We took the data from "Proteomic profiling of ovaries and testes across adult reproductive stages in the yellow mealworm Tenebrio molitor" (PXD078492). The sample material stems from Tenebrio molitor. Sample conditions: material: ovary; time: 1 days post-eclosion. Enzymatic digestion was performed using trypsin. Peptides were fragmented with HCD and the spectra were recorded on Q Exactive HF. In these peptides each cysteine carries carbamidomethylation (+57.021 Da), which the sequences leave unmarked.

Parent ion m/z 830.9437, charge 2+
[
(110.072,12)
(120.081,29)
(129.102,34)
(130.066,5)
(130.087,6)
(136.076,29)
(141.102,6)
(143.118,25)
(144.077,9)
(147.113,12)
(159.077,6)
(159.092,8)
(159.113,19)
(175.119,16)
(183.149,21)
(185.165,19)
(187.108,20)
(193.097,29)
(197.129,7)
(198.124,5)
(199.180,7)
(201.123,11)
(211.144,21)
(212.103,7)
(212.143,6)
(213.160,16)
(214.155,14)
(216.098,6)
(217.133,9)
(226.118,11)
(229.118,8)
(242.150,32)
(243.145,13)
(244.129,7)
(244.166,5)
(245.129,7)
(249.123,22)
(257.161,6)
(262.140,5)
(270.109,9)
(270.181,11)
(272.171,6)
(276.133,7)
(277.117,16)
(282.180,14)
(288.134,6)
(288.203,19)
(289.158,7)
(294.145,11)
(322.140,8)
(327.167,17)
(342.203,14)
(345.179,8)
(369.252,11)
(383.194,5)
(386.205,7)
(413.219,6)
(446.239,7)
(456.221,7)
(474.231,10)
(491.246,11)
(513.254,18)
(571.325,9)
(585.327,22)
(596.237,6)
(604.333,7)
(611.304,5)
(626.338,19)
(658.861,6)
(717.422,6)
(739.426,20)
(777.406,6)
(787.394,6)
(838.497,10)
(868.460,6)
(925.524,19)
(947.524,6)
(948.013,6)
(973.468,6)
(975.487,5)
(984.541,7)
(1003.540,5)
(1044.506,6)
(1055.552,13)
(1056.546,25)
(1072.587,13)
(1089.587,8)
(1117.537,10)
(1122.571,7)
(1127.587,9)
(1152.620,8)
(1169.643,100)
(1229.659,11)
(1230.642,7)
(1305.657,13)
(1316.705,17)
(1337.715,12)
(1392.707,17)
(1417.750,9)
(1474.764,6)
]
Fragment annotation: 175.119 (y(1)+ +R) | 289.158 (y(2)+ +N) | 513.254 (y(4)+ +SH) | 626.338 (y(5)+ +L) | 739.426 (y(6)+ +I) | 838.497 (y(7)+ +V) | 925.524 (y(8)+ +S) | 1072.587 (y(9)+ +F) | 1169.643 (y(10)+ +P) | 585.327 (y(10)++) | 1316.705 (y(11)+ +F) | 658.861 (y(11)++) | 1417.750 (y(12)+ +T) | 1474.764 (y(13)+ +G) | 187.108 (b(2)+ +SV) | 244.129 (b(3)+ +G) | 345.179 (b(4)+ +T) | 1055.552 (y(9)-NH3+) | 1152.620 (y(10)-NH3+) | 226.118 (b(3)-H2O+) | 327.167 (b(4)-H2O+) | 474.231 (b(5)-H2O+) | 159.113 (a(2)+) | 110.072 (immonium H) | 120.081 (immonium F)
Proposed sequence: SVGTFPFSVILSHNR
Estimated confidence: 99%
Not ruled out: -
Mods: none
Backbone bonds with an ion: 12 of 14
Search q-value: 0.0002
Taxon: Tenebrio molitor
Order not fixed by the main ion series: S1-V2, S12-H13